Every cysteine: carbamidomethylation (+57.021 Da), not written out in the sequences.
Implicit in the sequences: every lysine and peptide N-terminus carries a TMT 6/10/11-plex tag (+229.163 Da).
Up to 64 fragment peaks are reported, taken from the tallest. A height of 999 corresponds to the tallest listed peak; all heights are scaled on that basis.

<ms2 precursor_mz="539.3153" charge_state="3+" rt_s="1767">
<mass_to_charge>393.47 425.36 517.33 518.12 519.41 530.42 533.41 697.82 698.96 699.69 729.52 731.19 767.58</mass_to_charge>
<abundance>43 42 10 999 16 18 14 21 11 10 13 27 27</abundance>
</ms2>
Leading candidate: M(+15.99)KDVYEK
Match probability: 0.60
Runners-up: -
What each peak is:
767.58	y4+
425.36	b3++

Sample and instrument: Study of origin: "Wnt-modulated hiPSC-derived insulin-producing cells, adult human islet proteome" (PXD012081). Taxonomy: Homo sapiens. The proteins underwent trypsin digestion. Acquisition: CID on Orbitrap Fusion. Fragments were measured at unit resolution, so match them within 0.5 m/z.